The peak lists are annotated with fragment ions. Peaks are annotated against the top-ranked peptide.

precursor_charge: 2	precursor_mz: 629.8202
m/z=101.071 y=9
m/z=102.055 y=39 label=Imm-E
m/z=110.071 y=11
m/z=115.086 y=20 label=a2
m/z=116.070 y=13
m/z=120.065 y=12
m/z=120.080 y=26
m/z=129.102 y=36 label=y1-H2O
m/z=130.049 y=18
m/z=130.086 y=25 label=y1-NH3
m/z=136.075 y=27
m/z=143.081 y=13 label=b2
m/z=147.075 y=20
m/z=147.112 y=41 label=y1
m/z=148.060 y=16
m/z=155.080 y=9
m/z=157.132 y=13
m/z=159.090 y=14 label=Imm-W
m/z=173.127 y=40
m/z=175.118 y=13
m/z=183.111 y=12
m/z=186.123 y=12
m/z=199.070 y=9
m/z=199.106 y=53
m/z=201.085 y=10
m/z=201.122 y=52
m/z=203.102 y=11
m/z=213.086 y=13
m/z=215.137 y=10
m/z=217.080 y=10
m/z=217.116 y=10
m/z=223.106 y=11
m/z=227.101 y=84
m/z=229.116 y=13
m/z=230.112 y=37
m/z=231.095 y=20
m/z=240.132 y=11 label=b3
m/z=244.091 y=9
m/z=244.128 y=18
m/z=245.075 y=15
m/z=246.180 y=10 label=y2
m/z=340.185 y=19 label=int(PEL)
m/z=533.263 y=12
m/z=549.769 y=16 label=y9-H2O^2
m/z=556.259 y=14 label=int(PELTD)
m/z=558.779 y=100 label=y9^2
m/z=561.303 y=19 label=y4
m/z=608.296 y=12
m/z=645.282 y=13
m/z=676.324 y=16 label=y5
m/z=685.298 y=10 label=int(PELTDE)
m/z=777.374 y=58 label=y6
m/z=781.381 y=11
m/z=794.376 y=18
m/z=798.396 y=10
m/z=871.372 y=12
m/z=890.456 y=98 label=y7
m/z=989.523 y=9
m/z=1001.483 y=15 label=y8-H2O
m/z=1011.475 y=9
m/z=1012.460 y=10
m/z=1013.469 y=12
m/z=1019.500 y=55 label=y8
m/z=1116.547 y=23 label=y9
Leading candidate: AAPELTDEWVK - almost certain, 99%
Mods: none; Intensity explained: 46%; Bond coverage: 8 of 10; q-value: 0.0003; From protein: peptidylprolyl isomerase (tig_1, A0ABZ0U8L4); Taxon: Blautia producta; Measured neutral mass: 1257.626 Da; Residues whose order the peaks leave open: E8-W9

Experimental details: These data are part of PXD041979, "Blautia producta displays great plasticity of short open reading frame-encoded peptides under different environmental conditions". The sample originates from Blautia producta ATCC 27340 = DSM 2950. Sample details: strain: DSM 2950; genome: CP039126; material: cells; time: exponential phase; medium: YCFA; extract: low-molecular-weight fraction, basic depletion (ACN/TEAB). The peptides come from proteins digested with trypsin. Note that fragmentation was by HCD.